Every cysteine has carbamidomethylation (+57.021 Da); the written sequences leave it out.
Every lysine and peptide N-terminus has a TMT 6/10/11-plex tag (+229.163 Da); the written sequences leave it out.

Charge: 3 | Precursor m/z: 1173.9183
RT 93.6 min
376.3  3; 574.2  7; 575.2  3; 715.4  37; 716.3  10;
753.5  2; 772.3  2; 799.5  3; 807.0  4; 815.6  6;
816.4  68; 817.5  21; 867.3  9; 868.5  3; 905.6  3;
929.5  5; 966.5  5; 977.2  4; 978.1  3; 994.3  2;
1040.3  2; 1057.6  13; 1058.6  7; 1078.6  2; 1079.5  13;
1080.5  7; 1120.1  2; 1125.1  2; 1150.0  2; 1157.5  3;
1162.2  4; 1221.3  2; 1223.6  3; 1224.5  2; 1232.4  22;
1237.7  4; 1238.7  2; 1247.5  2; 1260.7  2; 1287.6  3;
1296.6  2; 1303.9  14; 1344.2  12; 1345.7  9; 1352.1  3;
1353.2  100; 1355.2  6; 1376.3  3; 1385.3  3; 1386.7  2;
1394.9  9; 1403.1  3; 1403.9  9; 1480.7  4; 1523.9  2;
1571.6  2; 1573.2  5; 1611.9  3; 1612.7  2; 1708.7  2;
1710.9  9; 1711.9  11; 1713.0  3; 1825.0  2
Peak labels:
| m/z | ion |
|---|---|
| 376.3 | y1 +K |
| 715.4 | y4 +PNQ |
| 816.4 | y5 +T |
| 929.5 | y6 +I |
| 1057.6 | y7 +Q |
| 905.6 | y13++ |
| 1221.3 | y19++ |
| 574.2 | b3 +ENT |
| 867.3 | b6 +PPV |
| 966.5 | b7 +V |
| 1079.5 | b8 +I |
| 1237.7 | b10 +SA |
| 1480.7 | b12 +DQ |
| 1611.9 | b13 +M |
| 1710.9 | b14 +V |
| 1825.0 | b15 +N |
| 1232.4 | b20++ |
| 1711.9 | y13-H3PO4 |
| 1376.3 | y23-H3PO4++ |
| 1303.9 | b22-H3PO4++ |
| 575.2 | b3 M+1 |
| 716.3 | y4 M+1 |
| 817.5 | y5 M+1 |
| 1058.6 | y7 M+1 |
| 1080.5 | b8 M+1 |
| 1238.7 | b10 M+1 |
| 1612.7 | b13 M+1 |
| 1713.0 | y13-H3PO4 M+1 |
Best match: ENTPPVVISADQMVNEDS[+79.9663]QVQITPNQK
Match confidence: 0.99
Mods: phosphorylation on S18; Elemental formula: C141[13C]8H246N37[15N]2O54PS; Precursor mass error: -1.1 ppm; From protein: Telomere-associated protein RIF1 (RIF1, Q5UIP0); Location: 1386-1412; Stretches of unproven order: E1-T3, P4-V6, S9-A10, D11-Q12, E16-V20, P24-Q26

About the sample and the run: The biological source of the sample is Homo sapiens. Sample details: strain: HEK293T; material: cells; extract: phosphopeptide enrichment (Fe-NTA); fraction: 5. Proteolytic enzyme: trypsin. How were the spectra acquired? On Orbitrap Fusion Lumos, using CID. The fragment scans are low resolution (about ±0.5 m/z).